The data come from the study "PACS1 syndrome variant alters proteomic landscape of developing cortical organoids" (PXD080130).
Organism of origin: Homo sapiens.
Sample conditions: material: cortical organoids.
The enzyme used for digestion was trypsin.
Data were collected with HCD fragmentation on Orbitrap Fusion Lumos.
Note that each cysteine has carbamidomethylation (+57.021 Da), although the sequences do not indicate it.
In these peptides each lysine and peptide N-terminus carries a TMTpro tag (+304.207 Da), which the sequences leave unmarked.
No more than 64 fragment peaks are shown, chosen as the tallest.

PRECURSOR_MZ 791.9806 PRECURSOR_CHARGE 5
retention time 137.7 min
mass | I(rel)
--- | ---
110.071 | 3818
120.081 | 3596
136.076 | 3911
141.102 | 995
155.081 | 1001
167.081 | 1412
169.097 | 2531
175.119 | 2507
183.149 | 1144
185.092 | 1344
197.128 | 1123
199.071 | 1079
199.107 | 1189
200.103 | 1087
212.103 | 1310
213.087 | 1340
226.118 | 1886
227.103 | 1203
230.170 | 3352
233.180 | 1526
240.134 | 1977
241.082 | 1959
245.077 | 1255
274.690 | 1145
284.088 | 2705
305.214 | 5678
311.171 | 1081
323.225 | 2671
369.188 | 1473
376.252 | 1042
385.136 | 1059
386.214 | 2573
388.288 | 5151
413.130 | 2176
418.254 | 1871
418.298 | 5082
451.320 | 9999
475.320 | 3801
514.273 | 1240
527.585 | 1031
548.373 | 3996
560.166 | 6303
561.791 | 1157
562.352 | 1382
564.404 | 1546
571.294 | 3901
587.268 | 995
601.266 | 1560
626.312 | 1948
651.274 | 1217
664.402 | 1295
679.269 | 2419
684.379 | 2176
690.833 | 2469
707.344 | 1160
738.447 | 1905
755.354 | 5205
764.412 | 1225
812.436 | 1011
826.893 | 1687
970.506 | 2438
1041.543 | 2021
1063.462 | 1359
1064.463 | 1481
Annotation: 175.119 (y1), 386.214 (y3), 514.273 (y5), 571.294 (y6), 684.379 (y7), 812.436 (y8), 970.506 (y10), 1041.543 (y11), 418.298 (b1), 475.320 (b2), 369.188 (y3-NH3), 738.447 (b5-H3PO4), 200.103 (int. AAG), 226.118 (int. GAP), 240.134 (int. APA), 311.171 (int. APAA), 385.136 (int. PGDD), 305.214 (cleaved tag)
What it could be:
#1 IGPPS[+79.9663]PGDDEEEAAAAAGAPAAAGATGDLASAQLGGAPNR [0.90]
Modifications: phosphorylation on S5
Chemical formula: C156[13C]7H261N46[15N]2O64P
Calculated monoisotopic mass: 3954.8557 Da
Cleavages seen: 10 of 39
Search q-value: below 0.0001
Precursor neutral mass: 3954.867 Da
Order not shown by the fragments: P3-L29, S31-A32, G36-A37, P38-N39